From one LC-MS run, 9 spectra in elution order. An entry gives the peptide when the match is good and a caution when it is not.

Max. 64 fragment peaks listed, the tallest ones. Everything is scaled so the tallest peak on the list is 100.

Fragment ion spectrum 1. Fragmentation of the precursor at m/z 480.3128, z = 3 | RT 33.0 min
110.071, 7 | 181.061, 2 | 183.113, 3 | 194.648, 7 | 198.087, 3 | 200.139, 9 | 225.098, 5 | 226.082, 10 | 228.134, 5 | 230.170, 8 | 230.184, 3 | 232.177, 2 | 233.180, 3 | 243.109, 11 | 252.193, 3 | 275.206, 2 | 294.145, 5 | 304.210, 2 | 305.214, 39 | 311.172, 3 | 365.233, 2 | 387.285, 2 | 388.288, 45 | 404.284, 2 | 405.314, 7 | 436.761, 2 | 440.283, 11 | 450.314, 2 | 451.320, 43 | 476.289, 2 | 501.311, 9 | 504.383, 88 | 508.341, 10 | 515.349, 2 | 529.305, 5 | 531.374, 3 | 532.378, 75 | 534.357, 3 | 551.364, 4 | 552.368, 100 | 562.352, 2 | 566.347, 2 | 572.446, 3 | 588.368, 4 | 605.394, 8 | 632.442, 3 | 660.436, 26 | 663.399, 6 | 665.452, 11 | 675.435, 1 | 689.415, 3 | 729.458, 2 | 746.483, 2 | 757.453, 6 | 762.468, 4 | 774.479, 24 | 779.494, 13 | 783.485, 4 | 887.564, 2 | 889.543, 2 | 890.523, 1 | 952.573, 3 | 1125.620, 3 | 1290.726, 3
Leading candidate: K(tmtpro)VQNITK(tmtpro)
Probability correct: 75%
Competing matches: (tmtpro)-KVQNITK(tmtpro), probability 10%
Localization is not certain.
Fragment matches for the leading candidate: [(451.320, "y1"), (552.368, "y2"), (665.452, "y3"), (779.494, "y4"), (532.378, "b2"), (660.436, "b3"), (774.479, "b4"), (887.564, "b5"), (534.357, "y2-H2O"), (762.468, "y4-NH3"), (889.543, "y5-H2O"), (890.523, "y5-NH3"), (515.349, "b2-NH3"), (757.453, "b4-NH3"), (405.314, "a1"), (504.383, "a2"), (632.442, "a3"), (746.483, "a4"), (200.139, "VQ-CO internal"), (228.134, "VQ internal"), (243.109, "QN internal"), (305.214, "cleaved tag")]

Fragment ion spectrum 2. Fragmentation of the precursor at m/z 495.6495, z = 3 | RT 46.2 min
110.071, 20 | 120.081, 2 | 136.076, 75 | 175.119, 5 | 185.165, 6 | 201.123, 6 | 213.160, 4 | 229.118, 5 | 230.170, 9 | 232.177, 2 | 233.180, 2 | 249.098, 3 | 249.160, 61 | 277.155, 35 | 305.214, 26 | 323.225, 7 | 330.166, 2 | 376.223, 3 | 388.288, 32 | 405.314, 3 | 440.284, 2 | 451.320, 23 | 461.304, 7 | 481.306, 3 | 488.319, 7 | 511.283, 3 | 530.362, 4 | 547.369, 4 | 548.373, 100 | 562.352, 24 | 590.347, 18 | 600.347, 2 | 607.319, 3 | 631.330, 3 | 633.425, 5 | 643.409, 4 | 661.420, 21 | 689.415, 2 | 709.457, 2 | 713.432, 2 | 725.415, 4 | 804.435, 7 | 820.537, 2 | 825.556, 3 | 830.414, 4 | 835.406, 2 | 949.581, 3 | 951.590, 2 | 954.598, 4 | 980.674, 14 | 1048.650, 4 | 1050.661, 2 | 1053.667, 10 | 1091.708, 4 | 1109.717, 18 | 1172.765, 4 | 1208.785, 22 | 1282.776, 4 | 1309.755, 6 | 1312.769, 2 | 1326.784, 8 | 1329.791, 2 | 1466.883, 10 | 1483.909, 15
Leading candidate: YLVEK(tmtpro)PK(tmtpro)
Probability correct: 98%
Monoisotopic mass: 1483.9259 Da
Residues whose order the peaks leave open: Y1-L2
Fragment matches: [(451.320, "y1"), (548.373, "y2"), (980.674, "y3"), (1109.717, "y4"), (1208.785, "y5"), (277.155, "b2"), (376.223, "b3"), (530.362, "y2-H2O"), (1091.708, "y4-H2O"), (249.160, "a2"), (185.165, "LV-CO internal"), (201.123, "VE-CO internal"), (213.160, "LV internal"), (229.118, "VE internal"), (562.352, "EK(tmtpro) internal"), (643.409, "VEK(tmtpro)-H2O internal"), (661.420, "VEK(tmtpro) internal"), (136.076, "imm. Y"), (305.214, "cleaved tag")]

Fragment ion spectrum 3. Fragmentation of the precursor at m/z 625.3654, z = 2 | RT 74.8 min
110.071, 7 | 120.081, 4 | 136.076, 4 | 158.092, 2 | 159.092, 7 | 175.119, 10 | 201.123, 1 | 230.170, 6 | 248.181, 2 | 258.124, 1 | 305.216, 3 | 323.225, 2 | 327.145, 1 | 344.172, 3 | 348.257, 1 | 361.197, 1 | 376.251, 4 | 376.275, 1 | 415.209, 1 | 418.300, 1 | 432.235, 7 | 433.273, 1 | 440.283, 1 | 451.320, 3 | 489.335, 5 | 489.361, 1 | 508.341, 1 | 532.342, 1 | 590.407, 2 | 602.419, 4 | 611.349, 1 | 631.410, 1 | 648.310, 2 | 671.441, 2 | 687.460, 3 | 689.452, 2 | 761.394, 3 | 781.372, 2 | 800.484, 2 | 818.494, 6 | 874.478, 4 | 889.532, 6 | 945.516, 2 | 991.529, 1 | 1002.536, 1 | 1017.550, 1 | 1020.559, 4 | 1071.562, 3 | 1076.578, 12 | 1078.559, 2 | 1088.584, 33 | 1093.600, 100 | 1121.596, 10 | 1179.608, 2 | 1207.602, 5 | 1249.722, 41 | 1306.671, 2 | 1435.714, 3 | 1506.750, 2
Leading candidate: (tmtpro)-AIISEAWR
Probability correct: 99%
Monoisotopic mass: 1248.7151 Da
Residues whose order the peaks leave open: none
Fragment matches: [(175.119, "y1"), (361.197, "y2"), (432.235, "y3"), (648.310, "y5"), (761.394, "y6"), (874.478, "y7"), (376.251, "b1"), (489.335, "b2"), (602.419, "b3"), (689.452, "b4"), (818.494, "b5"), (889.532, "b6"), (158.092, "y1-NH3"), (344.172, "y2-NH3"), (415.209, "y3-NH3"), (671.441, "b4-H2O"), (800.484, "b5-H2O"), (348.257, "a1"), (1249.722, "p"), (159.092, "imm. W"), (305.216, "cleaved tag")]

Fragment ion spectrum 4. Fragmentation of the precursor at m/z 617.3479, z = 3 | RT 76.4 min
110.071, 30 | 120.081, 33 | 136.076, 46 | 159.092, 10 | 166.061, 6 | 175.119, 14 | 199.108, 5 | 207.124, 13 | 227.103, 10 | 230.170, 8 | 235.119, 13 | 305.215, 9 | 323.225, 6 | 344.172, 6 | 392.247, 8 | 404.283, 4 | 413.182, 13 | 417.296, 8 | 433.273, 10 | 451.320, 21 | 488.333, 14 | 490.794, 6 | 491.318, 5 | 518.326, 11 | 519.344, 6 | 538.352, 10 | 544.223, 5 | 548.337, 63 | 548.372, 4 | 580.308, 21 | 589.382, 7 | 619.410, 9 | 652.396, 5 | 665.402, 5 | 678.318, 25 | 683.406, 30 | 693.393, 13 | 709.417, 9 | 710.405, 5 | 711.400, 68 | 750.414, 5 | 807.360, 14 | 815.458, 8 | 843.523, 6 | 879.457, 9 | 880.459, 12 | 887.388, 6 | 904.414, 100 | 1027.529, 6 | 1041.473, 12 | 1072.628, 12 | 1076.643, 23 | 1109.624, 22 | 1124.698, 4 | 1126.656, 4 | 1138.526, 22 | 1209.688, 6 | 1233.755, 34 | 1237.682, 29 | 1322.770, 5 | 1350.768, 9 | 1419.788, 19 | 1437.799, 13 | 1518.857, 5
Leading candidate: (tmtpro)-QM(ox)IGEFLGNSK(tmtpro) via the M+2 peak
Probability correct: 90%
Monoisotopic mass: 1847.0108 Da
Residues whose order the peaks leave open: F6-L7
Fragment matches: [(451.320, "y1"), (538.352, "y2"), (652.396, "y3"), (709.417, "y4"), (433.273, "b1"), (580.308, "b2"), (693.393, "b3"), (750.414, "b4"), (879.457, "b5"), (815.458, "b5-CH4SO"), (665.402, "a3"), (120.081, "imm. F"), (305.215, "cleaved tag"), (880.459, "b5 13C")]

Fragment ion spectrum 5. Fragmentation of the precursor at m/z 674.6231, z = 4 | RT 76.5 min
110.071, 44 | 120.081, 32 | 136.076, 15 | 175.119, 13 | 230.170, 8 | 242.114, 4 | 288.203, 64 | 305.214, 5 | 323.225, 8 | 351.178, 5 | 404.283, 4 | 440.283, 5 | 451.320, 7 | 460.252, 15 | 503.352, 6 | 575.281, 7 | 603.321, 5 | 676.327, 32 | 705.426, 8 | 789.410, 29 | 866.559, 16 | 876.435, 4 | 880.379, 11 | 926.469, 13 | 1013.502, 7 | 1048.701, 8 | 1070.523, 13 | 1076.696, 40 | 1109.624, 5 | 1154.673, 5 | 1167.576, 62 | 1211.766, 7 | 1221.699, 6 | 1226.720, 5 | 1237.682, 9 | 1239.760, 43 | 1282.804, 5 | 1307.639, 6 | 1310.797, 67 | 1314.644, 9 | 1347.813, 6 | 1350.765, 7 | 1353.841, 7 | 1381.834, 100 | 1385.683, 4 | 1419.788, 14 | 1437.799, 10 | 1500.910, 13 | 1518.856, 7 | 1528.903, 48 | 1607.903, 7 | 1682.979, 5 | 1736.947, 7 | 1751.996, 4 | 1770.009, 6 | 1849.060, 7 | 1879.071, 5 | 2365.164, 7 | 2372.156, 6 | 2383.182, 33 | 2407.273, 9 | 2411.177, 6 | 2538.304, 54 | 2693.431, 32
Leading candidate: (tmtpro)-K(tmtpro)EPLYAAFPGSHLTN(deam)GDLR
Probability correct: 99%
Monoisotopic mass: 2694.4626 Da
Residues whose order the peaks leave open: K1-E2, P3-L4, G16-D17
Fragment matches: [(175.119, "y1"), (288.203, "y2"), (460.252, "y4"), (575.281, "y5"), (676.327, "y6"), (789.410, "y7"), (926.469, "y8"), (1013.502, "y9"), (1070.523, "y10"), (1167.576, "y11"), (1314.644, "y12"), (1385.683, "y13"), (866.559, "b2"), (1076.696, "b4"), (1239.760, "b5"), (1310.797, "b6"), (1381.834, "b7"), (1528.903, "b8"), (1682.979, "b10"), (1770.009, "b11"), (1751.996, "b11-H2O"), (1048.701, "a4"), (1211.766, "a5"), (1282.804, "a6"), (1353.841, "a7"), (1500.910, "a8"), (242.114, "PGS internal"), (110.071, "imm. H"), (120.081, "imm. F"), (136.076, "imm. Y"), (305.214, "cleaved tag")]

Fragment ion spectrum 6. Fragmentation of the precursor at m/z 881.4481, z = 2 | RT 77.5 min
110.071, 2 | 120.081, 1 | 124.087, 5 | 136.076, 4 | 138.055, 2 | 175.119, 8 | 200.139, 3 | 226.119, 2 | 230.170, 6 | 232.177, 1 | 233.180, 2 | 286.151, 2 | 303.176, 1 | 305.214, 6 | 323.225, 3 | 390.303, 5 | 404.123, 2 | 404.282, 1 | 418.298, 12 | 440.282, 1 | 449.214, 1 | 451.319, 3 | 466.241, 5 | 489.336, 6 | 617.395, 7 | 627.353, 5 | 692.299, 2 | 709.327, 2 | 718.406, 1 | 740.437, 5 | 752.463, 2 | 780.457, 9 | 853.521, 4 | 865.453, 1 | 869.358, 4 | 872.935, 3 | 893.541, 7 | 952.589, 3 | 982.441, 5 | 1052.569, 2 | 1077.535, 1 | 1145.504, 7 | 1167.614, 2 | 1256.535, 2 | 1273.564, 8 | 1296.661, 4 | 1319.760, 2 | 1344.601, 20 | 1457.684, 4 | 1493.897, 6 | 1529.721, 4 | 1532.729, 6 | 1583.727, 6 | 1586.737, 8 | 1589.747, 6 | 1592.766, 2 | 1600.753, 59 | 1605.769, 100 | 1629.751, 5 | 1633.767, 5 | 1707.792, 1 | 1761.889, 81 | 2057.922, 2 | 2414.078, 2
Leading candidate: (tmtpro)-LAQYLC(cam)NEYQR
Probability correct: 99%
Monoisotopic mass: 1760.8840 Da
Residues whose order the peaks leave open: none
Fragment matches: [(175.119, "y1"), (303.176, "y2"), (466.241, "y3"), (709.327, "y5"), (869.358, "y6"), (982.441, "y7"), (1145.504, "y8"), (1273.564, "y9"), (1344.601, "y10"), (418.298, "b1"), (489.336, "b2"), (617.395, "b3"), (780.457, "b4"), (893.541, "b5"), (1167.614, "b7"), (1296.661, "b8"), (286.151, "y2-NH3"), (449.214, "y3-NH3"), (692.299, "y5-NH3"), (1256.535, "y9-NH3"), (390.303, "a1"), (752.463, "a4"), (872.935, "p-NH3++"), (1761.889, "p"), (404.123, "C(cam)NE internal"), (136.076, "imm. Y"), (305.214, "cleaved tag")]

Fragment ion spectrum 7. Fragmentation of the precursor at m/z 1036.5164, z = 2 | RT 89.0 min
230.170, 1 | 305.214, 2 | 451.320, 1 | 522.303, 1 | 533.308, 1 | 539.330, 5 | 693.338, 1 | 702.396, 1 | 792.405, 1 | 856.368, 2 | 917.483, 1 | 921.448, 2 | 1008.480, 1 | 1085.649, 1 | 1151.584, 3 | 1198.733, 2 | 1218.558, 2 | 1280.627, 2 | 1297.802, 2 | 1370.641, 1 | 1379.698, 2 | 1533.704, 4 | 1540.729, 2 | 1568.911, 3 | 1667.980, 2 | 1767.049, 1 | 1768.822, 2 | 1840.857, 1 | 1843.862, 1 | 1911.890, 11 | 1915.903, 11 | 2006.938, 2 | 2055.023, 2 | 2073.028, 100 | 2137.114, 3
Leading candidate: (tmtpro)-PMC(cam)VESFSQYPPLGR
Probability correct: 99%
Monoisotopic mass: 2071.0192 Da
Residues whose order the peaks leave open: P1-M2, S8-Q9, P11-R15
Fragment matches: [(539.330, "y5"), (702.396, "y6"), (917.483, "y8"), (1151.584, "y10"), (1280.627, "y11"), (1379.698, "y12"), (533.308, "b2"), (693.338, "b3"), (792.405, "b4"), (921.448, "b5"), (1008.480, "b6"), (1370.641, "b9"), (1533.704, "b10"), (522.303, "y5-NH3"), (305.214, "cleaved tag")]

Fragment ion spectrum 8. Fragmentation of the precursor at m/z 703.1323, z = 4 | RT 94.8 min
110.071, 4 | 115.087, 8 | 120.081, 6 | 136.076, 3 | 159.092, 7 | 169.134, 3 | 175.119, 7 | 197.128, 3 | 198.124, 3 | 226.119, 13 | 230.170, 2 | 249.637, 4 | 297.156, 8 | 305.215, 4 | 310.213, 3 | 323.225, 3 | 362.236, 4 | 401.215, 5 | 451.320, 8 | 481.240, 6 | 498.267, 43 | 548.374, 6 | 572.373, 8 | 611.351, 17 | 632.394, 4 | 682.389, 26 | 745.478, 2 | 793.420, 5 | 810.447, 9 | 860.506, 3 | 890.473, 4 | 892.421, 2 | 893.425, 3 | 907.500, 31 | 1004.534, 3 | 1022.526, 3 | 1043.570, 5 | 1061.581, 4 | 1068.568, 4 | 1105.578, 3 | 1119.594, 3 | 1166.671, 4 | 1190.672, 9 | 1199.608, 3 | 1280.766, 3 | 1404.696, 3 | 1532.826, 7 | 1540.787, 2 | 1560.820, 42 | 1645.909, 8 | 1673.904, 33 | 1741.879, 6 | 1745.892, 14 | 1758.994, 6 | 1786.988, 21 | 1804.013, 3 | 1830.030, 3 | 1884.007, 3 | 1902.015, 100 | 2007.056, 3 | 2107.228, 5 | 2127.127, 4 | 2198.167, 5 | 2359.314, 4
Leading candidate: (tmtpro)-GPIMMSLRPGSELLDPQALPPER via the M+1 peak
Probability correct: 99%
Monoisotopic mass: 2807.4998 Da
Residues whose order the peaks leave open: P2-I3, M4-R8, P9-E12, P21-E22
Fragment matches: [(175.119, "y1"), (401.215, "y3"), (498.267, "y4"), (249.637, "y4++"), (611.351, "y5"), (682.389, "y6"), (810.447, "y7"), (907.500, "y8"), (1022.526, "y9"), (362.236, "b1"), (572.373, "b3"), (1190.672, "b8"), (1560.820, "b12"), (1673.904, "b13"), (1786.988, "b14"), (1902.015, "b15"), (2127.127, "b17"), (2198.167, "b18"), (481.240, "y4-NH3"), (793.420, "y7-NH3"), (890.473, "y8-NH3"), (1884.007, "b15-H2O"), (1532.826, "a12"), (1645.909, "a13"), (1758.994, "a14"), (198.124, "PQ-CO internal"), (226.119, "PQ internal"), (297.156, "PQA internal"), (305.215, "cleaved tag")]

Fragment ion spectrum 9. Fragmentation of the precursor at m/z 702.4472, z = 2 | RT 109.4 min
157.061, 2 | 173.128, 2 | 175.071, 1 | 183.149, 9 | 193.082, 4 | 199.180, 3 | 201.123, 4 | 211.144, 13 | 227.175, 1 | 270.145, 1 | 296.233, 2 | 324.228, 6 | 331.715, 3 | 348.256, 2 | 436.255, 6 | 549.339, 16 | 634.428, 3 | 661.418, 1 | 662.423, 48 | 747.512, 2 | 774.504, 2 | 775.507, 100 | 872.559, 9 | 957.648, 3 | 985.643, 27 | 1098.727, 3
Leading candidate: (tmtpro)-MLILPLIISS
Probability correct: 99%
Monoisotopic mass: 1402.8794 Da
Residues whose order the peaks leave open: none
Fragment matches: [(193.082, "y2"), (436.255, "b1"), (549.339, "b2"), (662.423, "b3"), (775.507, "b4"), (872.559, "b5"), (985.643, "b6"), (1098.727, "b7"), (175.071, "y2-H2O"), (634.428, "a3"), (747.512, "a4"), (957.648, "a6"), (173.128, "IS-CO internal"), (183.149, "LP-CO internal"), (199.180, "LI-CO internal"), (201.123, "IS internal"), (211.144, "LP internal"), (227.175, "LI internal"), (324.228, "ILP internal")]

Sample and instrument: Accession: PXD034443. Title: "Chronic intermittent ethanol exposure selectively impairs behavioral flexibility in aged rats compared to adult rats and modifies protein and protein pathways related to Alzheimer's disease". The sample is from Rattus norvegicus. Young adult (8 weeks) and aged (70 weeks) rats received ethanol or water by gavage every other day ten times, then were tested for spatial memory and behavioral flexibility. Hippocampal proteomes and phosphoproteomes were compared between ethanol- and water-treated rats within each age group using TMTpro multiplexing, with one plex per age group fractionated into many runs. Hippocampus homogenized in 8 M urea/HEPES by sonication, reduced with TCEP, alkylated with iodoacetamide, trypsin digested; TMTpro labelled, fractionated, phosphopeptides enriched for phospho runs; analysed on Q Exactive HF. Sample conditions: material: hippocampus; time: young adult (8 weeks old at start); tmt mix: ethanol gavage and water gavage rats; fraction: 8. Enzyme: trypsin. Source instrument: Q Exactive HF.